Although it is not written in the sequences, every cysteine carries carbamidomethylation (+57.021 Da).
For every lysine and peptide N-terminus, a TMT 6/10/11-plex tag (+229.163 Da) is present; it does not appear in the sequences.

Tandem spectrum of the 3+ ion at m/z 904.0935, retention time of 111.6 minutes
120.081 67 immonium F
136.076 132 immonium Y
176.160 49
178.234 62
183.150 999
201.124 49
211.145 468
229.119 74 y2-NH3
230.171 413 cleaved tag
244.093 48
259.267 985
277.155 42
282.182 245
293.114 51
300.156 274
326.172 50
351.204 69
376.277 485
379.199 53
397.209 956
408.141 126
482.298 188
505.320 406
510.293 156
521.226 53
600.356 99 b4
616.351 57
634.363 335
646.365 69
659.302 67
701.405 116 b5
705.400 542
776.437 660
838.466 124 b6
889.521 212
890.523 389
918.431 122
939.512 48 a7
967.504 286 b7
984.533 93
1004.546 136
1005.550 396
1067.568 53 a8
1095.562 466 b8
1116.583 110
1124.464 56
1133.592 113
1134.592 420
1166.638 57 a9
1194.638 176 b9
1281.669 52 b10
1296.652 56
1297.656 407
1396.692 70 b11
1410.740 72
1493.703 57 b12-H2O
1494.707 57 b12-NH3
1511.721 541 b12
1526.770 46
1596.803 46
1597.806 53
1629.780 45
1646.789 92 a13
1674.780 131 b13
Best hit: GLAETHEQVSDDYFEGTIDQNL, good, 90%
Modifications: only the fixed ones; Elemental formula: C114[13C]4H177N28[15N]O44; Theoretical neutral mass: 2709.2609 Da; Mass error: -0.8 ppm; Matched intensity: 23%; Species: Bacillus subtilis

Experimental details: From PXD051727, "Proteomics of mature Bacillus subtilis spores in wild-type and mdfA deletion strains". The sample was prepared from Bacillus subtilis PY79. Sample conditions: strain: PY79; material: mature spores; extract: high pH reversed-phase peptide fraction; fraction: 1. The protease here was trypsin. Which instrument? Orbitrap Fusion.